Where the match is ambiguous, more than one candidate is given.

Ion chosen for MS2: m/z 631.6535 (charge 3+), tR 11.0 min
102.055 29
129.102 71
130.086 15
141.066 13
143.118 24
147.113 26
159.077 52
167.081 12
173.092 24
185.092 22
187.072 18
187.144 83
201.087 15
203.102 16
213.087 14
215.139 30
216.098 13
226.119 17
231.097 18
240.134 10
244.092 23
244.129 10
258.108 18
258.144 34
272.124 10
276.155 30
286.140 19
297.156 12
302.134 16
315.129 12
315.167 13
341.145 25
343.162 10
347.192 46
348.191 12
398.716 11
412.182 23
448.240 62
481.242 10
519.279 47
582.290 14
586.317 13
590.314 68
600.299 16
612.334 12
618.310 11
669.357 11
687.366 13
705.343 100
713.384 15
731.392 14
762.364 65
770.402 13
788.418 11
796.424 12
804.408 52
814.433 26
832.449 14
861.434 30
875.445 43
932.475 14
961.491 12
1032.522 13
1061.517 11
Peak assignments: 102.055 immonium E, 129.102 y_1-H2O, 130.086 y_1-NH3, 147.113 y_1, 159.077 int(GE-CO), 173.092 int(AT), 185.092 int(TT-H2O), 187.072 int(GE), 187.144 a_2, 201.087 int(EA), 203.102 int(TT), 213.087 int(ET-H2O), 215.139 b_2, 216.098 int(D[Carbamidomethyl]A-CO), 226.119 int(AAT-H2O), 231.097 int(ET), 244.092 int(D[Carbamidomethyl]A), 244.129 int(AAT), 258.144 y_2-H2O, 272.124 int(VD[Carbamidomethyl]), 276.155 y_2, 297.156 int(KGE-H2O), 302.134 int(TEA), 315.129 int(D[Carbamidomethyl]AA), 315.167 int(KGE), 343.162 int(AVD[Carbamidomethyl]), 347.192 y_3, 448.240 y_4, 481.242 b_9++, 519.279 y_5, 590.314 y_6, 612.334 b_6-H2O, 713.384 b_7-H2O, 731.392 b_7, 762.364 y_7, 814.433 b_8-H2O, 832.449 b_8, 861.434 y_8, 932.475 y_9, 961.491 b_9, 1032.522 b_10, 1061.517 y_10
Candidate: TLKGETTTEAVD[Carbamidomethyl]AATAEK [likely]
Neutral mass: 1891.939 Da

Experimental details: Biological source: Homo sapiens. Sample details: strain: MCF-7; material: cells; health: breast cancer cell line; extract: anti-Flag affinity purification. For digestion, trypsin was used. Mass spectrometer: Q Exactive. Fragmentation method: HCD.